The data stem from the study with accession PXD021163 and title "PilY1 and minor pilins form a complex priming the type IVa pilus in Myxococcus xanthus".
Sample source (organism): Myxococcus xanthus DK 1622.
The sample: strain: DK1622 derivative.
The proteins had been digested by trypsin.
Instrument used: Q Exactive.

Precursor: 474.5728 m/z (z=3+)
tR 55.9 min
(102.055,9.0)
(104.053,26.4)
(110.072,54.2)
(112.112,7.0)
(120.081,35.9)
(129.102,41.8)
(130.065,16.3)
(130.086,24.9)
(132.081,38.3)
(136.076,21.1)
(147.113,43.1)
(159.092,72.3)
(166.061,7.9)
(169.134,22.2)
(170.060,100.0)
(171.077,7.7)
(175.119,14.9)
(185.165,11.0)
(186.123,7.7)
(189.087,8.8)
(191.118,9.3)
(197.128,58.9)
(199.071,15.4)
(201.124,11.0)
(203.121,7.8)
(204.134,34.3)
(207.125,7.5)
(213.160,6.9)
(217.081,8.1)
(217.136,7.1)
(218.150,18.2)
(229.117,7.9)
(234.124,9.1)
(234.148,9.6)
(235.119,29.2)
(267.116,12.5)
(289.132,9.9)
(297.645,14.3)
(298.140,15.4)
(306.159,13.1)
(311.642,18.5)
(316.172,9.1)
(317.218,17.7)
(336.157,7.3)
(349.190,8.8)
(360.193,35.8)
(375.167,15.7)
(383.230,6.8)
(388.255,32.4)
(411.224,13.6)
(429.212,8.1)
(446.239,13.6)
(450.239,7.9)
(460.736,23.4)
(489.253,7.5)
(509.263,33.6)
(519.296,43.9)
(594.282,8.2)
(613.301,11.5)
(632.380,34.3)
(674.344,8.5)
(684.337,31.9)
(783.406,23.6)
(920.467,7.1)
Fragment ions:
147.113	y1
218.150	y2
349.190	y3
450.239	y4
613.301	y5
684.337	y6
783.406	y7
920.467	y8
460.736	y8++
509.263	y9++
129.102	y1-H2O
130.086	y1-NH3
201.124	y2-NH3
306.159	a2
336.157	int. AYT
104.053	imm. M
110.072	imm. H
120.081	imm. F
136.076	imm. Y
159.092	imm. W
Potential peptides:
- WFAPHVAYTMAK: 99%
Formula: C69H96N16O15S; Error: +0.3 ppm; Cleavages seen: 9 of 11; From protein: Oxidoreductase, short chain dehydrogenase/reductase family (MXAN_7310, Q1CW00); Residues: 157-168; Order taken from the database: W1-A3